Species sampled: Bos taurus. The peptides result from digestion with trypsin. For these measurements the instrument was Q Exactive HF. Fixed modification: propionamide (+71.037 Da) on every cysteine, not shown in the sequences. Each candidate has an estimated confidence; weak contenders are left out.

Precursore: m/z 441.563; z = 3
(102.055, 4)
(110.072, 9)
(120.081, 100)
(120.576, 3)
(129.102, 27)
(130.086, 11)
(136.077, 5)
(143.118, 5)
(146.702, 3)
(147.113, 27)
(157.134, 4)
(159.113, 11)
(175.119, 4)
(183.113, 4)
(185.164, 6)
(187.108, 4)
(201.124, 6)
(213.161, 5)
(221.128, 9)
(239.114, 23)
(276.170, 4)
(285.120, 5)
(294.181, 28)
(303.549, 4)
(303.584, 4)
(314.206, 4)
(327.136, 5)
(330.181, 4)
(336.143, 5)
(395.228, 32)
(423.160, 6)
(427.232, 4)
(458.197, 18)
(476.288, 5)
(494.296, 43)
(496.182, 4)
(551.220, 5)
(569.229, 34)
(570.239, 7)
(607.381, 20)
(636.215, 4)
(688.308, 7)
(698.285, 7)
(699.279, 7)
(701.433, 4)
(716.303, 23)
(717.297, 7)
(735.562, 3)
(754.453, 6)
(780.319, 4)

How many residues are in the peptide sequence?
11 amino acid residues.

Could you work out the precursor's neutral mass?
Taking the proton mass 1.00728 off the m/z and then multiplying by 3 gives 1321.667 Da.

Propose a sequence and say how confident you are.
THSDQFLVTFK (confidence 0.99)

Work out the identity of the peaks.
Imm-H at 110.072; Imm-F at 120.081; y1-H2O at 129.102; y1-NH3 at 130.086; y1 at 147.113; int VT-H2O at 183.113; int LV-CO at 185.164; int VT at 201.124; int LV at 213.161; b2 at 239.114; y2-H2O at 276.170; b5 2+ at 285.120; y2 at 294.181; int LVT at 314.206; y3 at 395.228; b4-H2O at 423.160; y4-H2O at 476.288; y4 at 494.296; b5-H2O at 551.220; b5 at 569.229; y5 at 607.381; a6 at 688.308; b6-H2O at 698.285; b6-NH3 at 699.279; b6 at 716.303; y6 at 754.453

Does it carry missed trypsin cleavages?
Zero missed sites.